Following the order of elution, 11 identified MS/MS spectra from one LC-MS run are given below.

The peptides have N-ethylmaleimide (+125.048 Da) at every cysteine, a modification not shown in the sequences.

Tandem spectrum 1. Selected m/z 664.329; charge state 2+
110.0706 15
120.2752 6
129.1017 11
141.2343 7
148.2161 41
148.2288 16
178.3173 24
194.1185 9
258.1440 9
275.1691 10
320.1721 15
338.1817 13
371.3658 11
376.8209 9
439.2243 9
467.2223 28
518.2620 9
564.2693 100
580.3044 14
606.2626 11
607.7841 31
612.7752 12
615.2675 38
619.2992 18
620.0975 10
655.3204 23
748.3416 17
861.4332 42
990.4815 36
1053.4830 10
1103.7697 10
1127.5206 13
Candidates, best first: {"LSHELESQEQK": 0.99}
Marked peaks:
110.0706 15 immonium H
120.2752 6 none
129.1017 11 y1-18
141.2343 7 none
148.2161 41 none
148.2288 16 none
178.3173 24 none
194.1185 9 none
258.1440 9 y2-17
275.1691 10 y2
320.1721 15 b3-18
338.1817 13 b3
371.3658 11 none
376.8209 9 none
439.2243 9 none
467.2223 28 b4
518.2620 9 none
564.2693 100 y9^2
580.3044 14 b5
606.2626 11 none
607.7841 31 y10^2
612.7752 12 none
615.2675 38 none
619.2992 18 y5
620.0975 10 none
655.3204 23 prec-18^2
748.3416 17 y6
861.4332 42 y7
990.4815 36 y8
1053.4830 10 b9
1103.7697 10 none
1127.5206 13 y9

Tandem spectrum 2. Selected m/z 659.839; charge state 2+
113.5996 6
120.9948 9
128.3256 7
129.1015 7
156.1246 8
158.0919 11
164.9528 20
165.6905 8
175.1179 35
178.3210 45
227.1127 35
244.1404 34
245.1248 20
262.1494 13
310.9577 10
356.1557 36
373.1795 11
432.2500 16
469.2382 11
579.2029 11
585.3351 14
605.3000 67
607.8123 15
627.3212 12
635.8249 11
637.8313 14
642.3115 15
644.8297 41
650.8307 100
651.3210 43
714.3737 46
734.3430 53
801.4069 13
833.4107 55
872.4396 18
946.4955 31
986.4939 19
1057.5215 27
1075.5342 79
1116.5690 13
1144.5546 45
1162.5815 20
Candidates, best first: {"SRELVESANASR": 0.99}
Marked peaks:
113.5996 6 none
120.9948 9 none
128.3256 7 none
129.1015 7 none
156.1246 8 none
158.0919 11 y1-17
164.9528 20 none
165.6905 8 none
175.1179 35 y1
178.3210 45 none
227.1127 35 b2-17
244.1404 34 b2
245.1248 20 y2-17
262.1494 13 y2
310.9577 10 none
356.1557 36 b3-17
373.1795 11 b3
432.2500 16 none
469.2382 11 b4-17
579.2029 11 none
585.3351 14 b5
605.3000 67 y6
607.8123 15 y11-17^2
627.3212 12 none
635.8249 11 none
637.8313 14 none
642.3115 15 none
644.8297 41 none
650.8307 100 prec-18^2
651.3210 43 prec-17^2
714.3737 46 b6
734.3430 53 y7
801.4069 13 b7
833.4107 55 y8
872.4396 18 b8
946.4955 31 y9
986.4939 19 b9
1057.5215 27 b10
1075.5342 79 y10
1116.5690 13 none
1144.5546 45 b11
1162.5815 20 none

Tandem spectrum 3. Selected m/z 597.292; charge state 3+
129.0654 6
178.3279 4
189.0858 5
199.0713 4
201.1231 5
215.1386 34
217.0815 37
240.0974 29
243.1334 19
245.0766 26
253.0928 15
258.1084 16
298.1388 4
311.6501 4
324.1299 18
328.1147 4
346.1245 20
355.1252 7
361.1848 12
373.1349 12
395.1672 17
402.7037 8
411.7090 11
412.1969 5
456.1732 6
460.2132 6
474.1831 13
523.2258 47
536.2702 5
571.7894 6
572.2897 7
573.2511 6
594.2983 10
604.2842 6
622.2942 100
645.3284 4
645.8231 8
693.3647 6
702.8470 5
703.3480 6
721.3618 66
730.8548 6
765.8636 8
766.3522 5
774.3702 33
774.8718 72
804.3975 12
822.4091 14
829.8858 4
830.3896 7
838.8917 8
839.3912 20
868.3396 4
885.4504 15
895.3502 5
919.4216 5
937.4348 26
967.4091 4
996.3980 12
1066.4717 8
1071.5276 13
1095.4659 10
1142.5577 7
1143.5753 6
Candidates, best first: {"LESGNFAWGSEHATRK": 0.90}
Marked peaks:
129.0654 6 none
178.3279 4 none
189.0858 5 none
199.0713 4 none
201.1231 5 none
215.1386 34 a2
217.0815 37 none
240.0974 29 none
243.1334 19 b2
245.0766 26 none
253.0928 15 none
258.1084 16 none
298.1388 4 none
311.6501 4 none
324.1299 18 none
328.1147 4 none
346.1245 20 none
355.1252 7 none
361.1848 12 none
373.1349 12 none
395.1672 17 none
402.7037 8 none
411.7090 11 none
412.1969 5 none
456.1732 6 none
460.2132 6 none
474.1831 13 none
523.2258 47 none
536.2702 5 y9^2
571.7894 6 y10^2
572.2897 7 y10^2 13C
573.2511 6 none
594.2983 10 none
604.2842 6 none
622.2942 100 none
645.3284 4 y11^2
645.8231 8 none
693.3647 6 none
702.8470 5 none
703.3480 6 none
721.3618 66 none
730.8548 6 y13^2
765.8636 8 y14-17^2
766.3522 5 none
774.3702 33 y14^2
774.8718 72 none
804.3975 12 none
822.4091 14 none
829.8858 4 y15-18^2
830.3896 7 y15-18^2 13C
838.8917 8 y15^2
839.3912 20 none
868.3396 4 none
885.4504 15 y8
895.3502 5 none
919.4216 5 none
937.4348 26 none
967.4091 4 none
996.3980 12 none
1066.4717 8 none
1071.5276 13 y9
1095.4659 10 none
1142.5577 7 y10
1143.5753 6 none

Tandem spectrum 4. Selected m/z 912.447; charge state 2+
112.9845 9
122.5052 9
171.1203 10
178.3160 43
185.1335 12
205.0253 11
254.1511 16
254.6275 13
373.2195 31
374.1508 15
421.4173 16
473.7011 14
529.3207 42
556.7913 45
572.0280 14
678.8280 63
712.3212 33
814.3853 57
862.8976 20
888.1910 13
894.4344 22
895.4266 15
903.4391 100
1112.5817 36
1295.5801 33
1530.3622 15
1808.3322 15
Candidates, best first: {"VPGVDEDGNPISDRPTR": 0.90}
Marked peaks:
112.9845 9 none
122.5052 9 none
171.1203 10 none
178.3160 43 none
185.1335 12 none
205.0253 11 none
254.1511 16 b3
254.6275 13 none
373.2195 31 y3
374.1508 15 none
421.4173 16 none
473.7011 14 none
529.3207 42 y4
556.7913 45 y10^2
572.0280 14 none
678.8280 63 y12^2
712.3212 33 b7
814.3853 57 y15^2
862.8976 20 y16^2
888.1910 13 none
894.4344 22 none
895.4266 15 none
903.4391 100 prec-18^2
1112.5817 36 y10
1295.5801 33 b13
1530.3622 15 none
1808.3322 15 none

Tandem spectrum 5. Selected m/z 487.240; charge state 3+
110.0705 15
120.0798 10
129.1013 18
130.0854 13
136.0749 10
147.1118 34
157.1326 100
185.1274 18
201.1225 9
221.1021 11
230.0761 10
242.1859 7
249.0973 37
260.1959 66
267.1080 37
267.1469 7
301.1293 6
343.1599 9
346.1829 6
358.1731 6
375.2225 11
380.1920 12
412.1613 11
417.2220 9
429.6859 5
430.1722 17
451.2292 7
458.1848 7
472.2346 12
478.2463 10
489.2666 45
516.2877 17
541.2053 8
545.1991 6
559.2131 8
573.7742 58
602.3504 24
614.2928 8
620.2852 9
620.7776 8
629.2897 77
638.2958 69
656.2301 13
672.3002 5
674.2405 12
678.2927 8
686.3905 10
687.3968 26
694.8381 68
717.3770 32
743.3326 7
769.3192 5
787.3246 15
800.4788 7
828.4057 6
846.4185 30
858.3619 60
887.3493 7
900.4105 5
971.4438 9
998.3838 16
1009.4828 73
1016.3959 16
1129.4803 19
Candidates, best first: {"ALEHYEDINDIK": 0.99}
Marked peaks:
110.0705 15 immonium H
120.0798 10 none
129.1013 18 y1-18
130.0854 13 y1-17
136.0749 10 immonium Y
147.1118 34 y1
157.1326 100 a2
185.1274 18 b2
201.1225 9 none
221.1021 11 none
230.0761 10 ND internal
242.1859 7 y2-18
249.0973 37 EH-18 internal
260.1959 66 y2
267.1080 37 EH internal
267.1469 7 none
301.1293 6 HY internal
343.1599 9 DIN internal
346.1829 6 none
358.1731 6 none
375.2225 11 y3
380.1920 12 LEH internal
412.1613 11 EHY-18 internal
417.2220 9 none
429.6859 5 b7^2
430.1722 17 EHY internal
451.2292 7 b4
458.1848 7 DIND internal
472.2346 12 y4-17
478.2463 10 none
489.2666 45 y4
516.2877 17 none
541.2053 8 none
545.1991 6 HYED internal
559.2131 8 EHYE internal
573.7742 58 y9^2
602.3504 24 y5
614.2928 8 b5
620.2852 9 none
620.7776 8 none
629.2897 77 y10-18^2
638.2958 69 y10^2
656.2301 13 none
672.3002 5 none
674.2405 12 none
678.2927 8 none
686.3905 10 none
687.3968 26 none
694.8381 68 y11^2
717.3770 32 y6
743.3326 7 b6
769.3192 5 none
787.3246 15 none
800.4788 7 none
828.4057 6 y7-18
846.4185 30 y7
858.3619 60 b7
887.3493 7 none
900.4105 5 none
971.4438 9 b8
998.3838 16 none
1009.4828 73 y8
1016.3959 16 none
1129.4803 19 none

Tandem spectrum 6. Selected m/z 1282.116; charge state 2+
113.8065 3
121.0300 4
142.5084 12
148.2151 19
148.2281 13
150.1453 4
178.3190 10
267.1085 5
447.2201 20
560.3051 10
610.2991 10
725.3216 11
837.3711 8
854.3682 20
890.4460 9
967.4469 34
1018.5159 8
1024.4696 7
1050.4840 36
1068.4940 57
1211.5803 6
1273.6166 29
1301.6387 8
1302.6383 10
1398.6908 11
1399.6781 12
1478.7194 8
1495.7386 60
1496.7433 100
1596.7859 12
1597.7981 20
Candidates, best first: {"AAAASTHDEITPPPADQSGSVIGNEK": 0.90}
Marked peaks:
113.8065 3 none
121.0300 4 none
142.5084 12 none
148.2151 19 none
148.2281 13 none
150.1453 4 none
178.3190 10 none
267.1085 5 none
447.2201 20 y4
560.3051 10 y5
610.2991 10 b7
725.3216 11 b8
837.3711 8 none
854.3682 20 b9
890.4460 9 none
967.4469 34 b10
1018.5159 8 y10
1024.4696 7 none
1050.4840 36 b11-18
1068.4940 57 b11
1211.5803 6 none
1273.6166 29 prec-17^2
1301.6387 8 y13
1302.6383 10 y13 13C
1398.6908 11 y14
1399.6781 12 none
1478.7194 8 y15-17
1495.7386 60 y15
1496.7433 100 y15 13C
1596.7859 12 y16
1597.7981 20 y16 13C

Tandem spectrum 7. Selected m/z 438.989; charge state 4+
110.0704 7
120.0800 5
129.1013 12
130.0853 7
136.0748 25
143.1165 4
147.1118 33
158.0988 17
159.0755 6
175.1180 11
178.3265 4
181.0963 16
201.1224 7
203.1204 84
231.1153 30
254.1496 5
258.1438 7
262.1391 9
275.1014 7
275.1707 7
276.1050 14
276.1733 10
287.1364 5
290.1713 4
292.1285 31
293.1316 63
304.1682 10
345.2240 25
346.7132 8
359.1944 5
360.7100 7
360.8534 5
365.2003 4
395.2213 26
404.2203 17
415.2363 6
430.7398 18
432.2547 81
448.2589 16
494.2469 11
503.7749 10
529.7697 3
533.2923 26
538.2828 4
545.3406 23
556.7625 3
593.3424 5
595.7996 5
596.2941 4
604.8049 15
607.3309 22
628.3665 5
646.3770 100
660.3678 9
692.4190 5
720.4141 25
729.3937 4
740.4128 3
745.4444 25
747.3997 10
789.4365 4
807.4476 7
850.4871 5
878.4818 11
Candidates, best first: {"ARHELISAQSDLSGLR": 0.99}
Marked peaks:
110.0704 7 immonium H
120.0800 5 none
129.1013 12 none
130.0853 7 none
136.0748 25 none
143.1165 4 none
147.1118 33 none
158.0988 17 none
159.0755 6 none
175.1180 11 y1
178.3265 4 none
181.0963 16 none
201.1224 7 none
203.1204 84 none
231.1153 30 none
254.1496 5 none
258.1438 7 LSG internal
262.1391 9 none
275.1014 7 none
275.1707 7 none
276.1050 14 none
276.1733 10 none
287.1364 5 SAQ internal
290.1713 4 none
292.1285 31 none
293.1316 63 none
304.1682 10 b5^2
345.2240 25 y3
346.7132 8 none
359.1944 5 none
360.7100 7 b6^2
360.8534 5 none
365.2003 4 b3
395.2213 26 b7-18^2
404.2203 17 none
415.2363 6 none
430.7398 18 b8-18^2
432.2547 81 y4
448.2589 16 none
494.2469 11 b4
503.7749 10 b9^2
529.7697 3 none
533.2923 26 none
538.2828 4 b10-18^2
545.3406 23 y5
556.7625 3 none
593.3424 5 none
595.7996 5 b11-18^2
596.2941 4 b11-17^2
604.8049 15 b11^2
607.3309 22 b5
628.3665 5 none
646.3770 100 none
660.3678 9 y6
692.4190 5 a6
720.4141 25 b6
729.3937 4 y7-18
740.4128 3 none
745.4444 25 none
747.3997 10 y7
789.4365 4 b7-18
807.4476 7 b7
850.4871 5 a8
878.4818 11 b8

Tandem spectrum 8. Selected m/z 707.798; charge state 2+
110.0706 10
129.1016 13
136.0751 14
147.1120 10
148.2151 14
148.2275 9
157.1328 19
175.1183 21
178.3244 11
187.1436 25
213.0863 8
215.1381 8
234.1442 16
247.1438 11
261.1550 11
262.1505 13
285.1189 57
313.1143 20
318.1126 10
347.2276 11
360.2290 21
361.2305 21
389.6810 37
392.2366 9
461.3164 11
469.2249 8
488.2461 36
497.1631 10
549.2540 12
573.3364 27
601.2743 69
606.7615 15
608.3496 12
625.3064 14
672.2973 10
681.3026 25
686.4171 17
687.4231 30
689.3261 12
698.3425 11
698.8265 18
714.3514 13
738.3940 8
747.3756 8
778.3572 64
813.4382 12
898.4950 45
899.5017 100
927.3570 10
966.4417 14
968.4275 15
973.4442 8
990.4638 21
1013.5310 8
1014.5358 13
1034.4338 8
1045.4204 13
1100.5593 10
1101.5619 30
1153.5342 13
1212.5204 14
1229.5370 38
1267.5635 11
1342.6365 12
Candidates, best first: {"AMDMCLHPESR": 0.90}
Marked peaks:
110.0706 10 immonium H
129.1016 13 none
136.0751 14 none
147.1120 10 none
148.2151 14 none
148.2275 9 none
157.1328 19 none
175.1183 21 y1
178.3244 11 none
187.1436 25 none
213.0863 8 none
215.1381 8 none
234.1442 16 none
247.1438 11 none
261.1550 11 none
262.1505 13 y2
285.1189 57 none
313.1143 20 none
318.1126 10 b3
347.2276 11 none
360.2290 21 none
361.2305 21 none
389.6810 37 none
392.2366 9 none
461.3164 11 none
469.2249 8 none
488.2461 36 y4
497.1631 10 none
549.2540 12 y8^2
573.3364 27 none
601.2743 69 none
606.7615 15 y9^2
608.3496 12 none
625.3064 14 y5
672.2973 10 none
681.3026 25 none
686.4171 17 none
687.4231 30 none
689.3261 12 none
698.3425 11 none
698.8265 18 none
714.3514 13 none
738.3940 8 y6
747.3756 8 none
778.3572 64 none
813.4382 12 none
898.4950 45 none
899.5017 100 none
927.3570 10 b7
966.4417 14 y7
968.4275 15 none
973.4442 8 none
990.4638 21 none
1013.5310 8 none
1014.5358 13 none
1034.4338 8 none
1045.4204 13 none
1100.5593 10 none
1101.5619 30 none
1153.5342 13 none
1212.5204 14 y9
1229.5370 38 none
1267.5635 11 none
1342.6365 12 none

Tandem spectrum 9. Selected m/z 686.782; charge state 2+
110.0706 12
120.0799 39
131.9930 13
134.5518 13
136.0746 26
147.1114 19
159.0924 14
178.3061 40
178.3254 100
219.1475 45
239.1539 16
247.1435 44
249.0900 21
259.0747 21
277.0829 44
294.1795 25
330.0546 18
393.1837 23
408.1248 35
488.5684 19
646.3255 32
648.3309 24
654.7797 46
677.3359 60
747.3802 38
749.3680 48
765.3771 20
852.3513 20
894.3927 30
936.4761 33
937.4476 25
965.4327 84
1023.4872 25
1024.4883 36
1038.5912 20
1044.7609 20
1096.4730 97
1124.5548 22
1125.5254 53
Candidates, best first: {"M[Oxidation]EMACDQLYK": 0.90}
Marked peaks:
110.0706 12 none
120.0799 39 none
131.9930 13 none
134.5518 13 none
136.0746 26 immonium Y
147.1114 19 y1
159.0924 14 none
178.3061 40 none
178.3254 100 none
219.1475 45 none
239.1539 16 none
247.1435 44 none
249.0900 21 a2
259.0747 21 b2-18
277.0829 44 b2
294.1795 25 none
330.0546 18 none
393.1837 23 none
408.1248 35 b3
488.5684 19 none
646.3255 32 none
648.3309 24 y5-18
654.7797 46 prec-64^2
677.3359 60 none
747.3802 38 none
749.3680 48 none
765.3771 20 none
852.3513 20 none
894.3927 30 y6
936.4761 33 none
937.4476 25 none
965.4327 84 y7
1023.4872 25 none
1024.4883 36 none
1038.5912 20 none
1044.7609 20 none
1096.4730 97 y8
1124.5548 22 none
1125.5254 53 none

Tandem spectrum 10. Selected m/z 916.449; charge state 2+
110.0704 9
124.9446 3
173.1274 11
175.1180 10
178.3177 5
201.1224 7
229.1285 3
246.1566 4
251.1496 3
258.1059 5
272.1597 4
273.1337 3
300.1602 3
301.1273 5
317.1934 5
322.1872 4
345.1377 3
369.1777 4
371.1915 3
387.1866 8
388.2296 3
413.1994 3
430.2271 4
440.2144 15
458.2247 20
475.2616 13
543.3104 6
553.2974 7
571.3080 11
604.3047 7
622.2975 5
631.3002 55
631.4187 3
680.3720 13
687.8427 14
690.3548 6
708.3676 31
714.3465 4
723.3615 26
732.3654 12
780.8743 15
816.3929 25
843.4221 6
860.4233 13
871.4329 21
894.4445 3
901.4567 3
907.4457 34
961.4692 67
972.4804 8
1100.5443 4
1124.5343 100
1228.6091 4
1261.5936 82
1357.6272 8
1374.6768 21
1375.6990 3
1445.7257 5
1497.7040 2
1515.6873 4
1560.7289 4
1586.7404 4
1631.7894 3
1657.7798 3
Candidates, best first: {"SLADALHYTQQESAAAR": 0.99}
Marked peaks:
110.0704 9 immonium H
124.9446 3 none
173.1274 11 a2
175.1180 10 y1
178.3177 5 none
201.1224 7 b2
229.1285 3 y2-17
246.1566 4 y2
251.1496 3 LH internal
258.1059 5 none
272.1597 4 b3
273.1337 3 HY-28 internal
300.1602 3 none
301.1273 5 HY internal
317.1934 5 y3
322.1872 4 ALH internal
345.1377 3 QES internal
369.1777 4 b4-18
371.1915 3 LADA internal
387.1866 8 b4
388.2296 3 y4
413.1994 3 none
430.2271 4 a5
440.2144 15 b5-18
458.2247 20 b5
475.2616 13 y5
543.3104 6 a6
553.2974 7 b6-18
571.3080 11 b6
604.3047 7 y6
622.2975 5 y11-18^2
631.3002 55 y11^2
631.4187 3 none
680.3720 13 a7
687.8427 14 y12^2
690.3548 6 b7-18
708.3676 31 b7
714.3465 4 y7-18
723.3615 26 y13^2
732.3654 12 y7
780.8743 15 y14^2
816.3929 25 y15^2
843.4221 6 none
860.4233 13 y8
871.4329 21 b8
894.4445 3 none
901.4567 3 none
907.4457 34 prec-18^2
961.4692 67 y9
972.4804 8 b9
1100.5443 4 b10
1124.5343 100 y10
1228.6091 4 b11
1261.5936 82 y11
1357.6272 8 b12
1374.6768 21 y12
1375.6990 3 none
1445.7257 5 y13
1497.7040 2 b14-18
1515.6873 4 none
1560.7289 4 y14
1586.7404 4 b15
1631.7894 3 y15
1657.7798 3 b16

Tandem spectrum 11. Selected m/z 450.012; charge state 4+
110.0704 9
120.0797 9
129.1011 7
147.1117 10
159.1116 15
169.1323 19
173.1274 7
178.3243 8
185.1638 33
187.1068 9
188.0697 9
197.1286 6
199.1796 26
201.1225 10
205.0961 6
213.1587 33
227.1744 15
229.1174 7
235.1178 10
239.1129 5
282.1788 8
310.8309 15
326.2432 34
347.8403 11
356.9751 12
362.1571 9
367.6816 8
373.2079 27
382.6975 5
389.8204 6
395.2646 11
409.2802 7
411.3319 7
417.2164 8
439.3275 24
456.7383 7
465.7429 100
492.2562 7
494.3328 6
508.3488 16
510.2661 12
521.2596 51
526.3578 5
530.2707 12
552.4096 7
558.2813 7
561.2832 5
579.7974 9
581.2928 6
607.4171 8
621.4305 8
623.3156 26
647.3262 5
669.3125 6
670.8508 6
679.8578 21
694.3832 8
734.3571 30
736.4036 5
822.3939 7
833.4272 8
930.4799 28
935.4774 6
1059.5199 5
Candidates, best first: {"IVIILSVEPVSHHPEK": 0.99}
Marked peaks:
110.0704 9 immonium H
120.0797 9 none
129.1011 7 y1-18
147.1117 10 y1
159.1116 15 none
169.1323 19 PV-28 internal
173.1274 7 LS-28 internal
178.3243 8 none
185.1638 33 a2
187.1068 9 y3^2
188.0697 9 none
197.1286 6 PV internal
199.1796 26 II-28 internal
201.1225 10 LS internal
205.0961 6 none
213.1587 33 b2
227.1744 15 II internal
229.1174 7 VE internal
235.1178 10 HP internal
239.1129 5 none
282.1788 8 none
310.8309 15 y8^3
326.2432 34 b3
347.8403 11 none
356.9751 12 none
362.1571 9 SHH internal
367.6816 8 y6^2
373.2079 27 y3
382.6975 5 none
389.8204 6 none
395.2646 11 none
409.2802 7 none
411.3319 7 a4
417.2164 8 y7^2
439.3275 24 b4
456.7383 7 y8-18^2
465.7429 100 y8^2
492.2562 7 y4-18
494.3328 6 none
508.3488 16 none
510.2661 12 y4
521.2596 51 y9-18^2
526.3578 5 none
530.2707 12 none
552.4096 7 b5
558.2813 7 PVSHH internal
561.2832 5 none
579.7974 9 y10^2
581.2928 6 none
607.4171 8 none
621.4305 8 b6-18
623.3156 26 y11^2
647.3262 5 y5
669.3125 6 none
670.8508 6 y12-18^2
679.8578 21 y12^2
694.3832 8 none
734.3571 30 y6
736.4036 5 y13^2
822.3939 7 none
833.4272 8 y7
930.4799 28 y8
935.4774 6 none
1059.5199 5 y9

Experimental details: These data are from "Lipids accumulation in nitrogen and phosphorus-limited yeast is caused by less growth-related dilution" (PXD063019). Species listed for the study: Yarrowia lipolytica and Rhodotorula toruloides. Digestion of the proteins employed trypsin. Fragmentation | HCD.